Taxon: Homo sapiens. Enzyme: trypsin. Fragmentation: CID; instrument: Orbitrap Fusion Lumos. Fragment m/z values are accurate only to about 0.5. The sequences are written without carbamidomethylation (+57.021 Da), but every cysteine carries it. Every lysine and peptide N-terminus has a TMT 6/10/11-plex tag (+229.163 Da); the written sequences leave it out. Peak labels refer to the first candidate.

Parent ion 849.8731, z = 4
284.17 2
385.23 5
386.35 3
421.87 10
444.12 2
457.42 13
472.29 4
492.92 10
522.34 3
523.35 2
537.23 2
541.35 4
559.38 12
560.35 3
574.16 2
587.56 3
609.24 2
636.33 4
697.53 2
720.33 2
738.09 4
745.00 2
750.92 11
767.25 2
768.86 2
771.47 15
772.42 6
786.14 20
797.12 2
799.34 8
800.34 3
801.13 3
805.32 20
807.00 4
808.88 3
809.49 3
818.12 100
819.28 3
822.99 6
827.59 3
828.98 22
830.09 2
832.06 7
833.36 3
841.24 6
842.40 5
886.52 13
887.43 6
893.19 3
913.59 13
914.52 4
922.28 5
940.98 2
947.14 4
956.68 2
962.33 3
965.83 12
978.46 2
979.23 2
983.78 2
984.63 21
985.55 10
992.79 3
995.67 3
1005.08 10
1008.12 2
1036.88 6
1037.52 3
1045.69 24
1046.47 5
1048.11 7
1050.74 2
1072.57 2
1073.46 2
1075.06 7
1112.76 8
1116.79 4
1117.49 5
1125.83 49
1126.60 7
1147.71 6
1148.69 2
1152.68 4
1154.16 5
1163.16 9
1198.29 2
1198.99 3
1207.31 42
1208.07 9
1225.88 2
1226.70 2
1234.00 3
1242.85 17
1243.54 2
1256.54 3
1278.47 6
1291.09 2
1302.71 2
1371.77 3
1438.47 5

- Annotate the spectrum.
  385.23,y3 +PIR
522.34,y4 +H
636.33,y5 +N
886.52,y7 +SY
1072.57,y8 +W
1302.71,y10 +ET
965.83,y16(2+)
1045.69,y17(2+) +C
1125.83,y18(2+) +C
750.92,y18(3+)
1207.31,y19(2+) +Y
805.32,y19(3+)
1242.85,y20(2+) +A
828.98,y20(3+)
472.29,b2 +EL
559.38,b3 +S
771.47,b5 +PD
421.87,b6(2+) +A
913.59,b7 +A
457.42,b7(2+)
984.63,b8 +A
492.92,b8(2+)
1147.71,b9 +Y
1048.11,b17(2+)
1163.16,b19(2+) +ET
1005.08,b24(3+)
541.35,b3-H2O
799.34,y6 or y19-H2O(3+)
560.35,b3 M+1
772.42,b5 M+1
887.43,y7 M+1
914.52,b7 M+1
985.55,b8 M+1
1148.69,b9 M+1

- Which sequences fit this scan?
  ELSPDAAAYCCSACHGDETWSYNHPIR
Conf.: 99%

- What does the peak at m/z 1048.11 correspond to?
  m/z 1048.11 is identified as b17(2+), representing the first 17 residues (ELSPDAAAYCCSACHGD), charge 2+.

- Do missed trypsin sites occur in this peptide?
  No.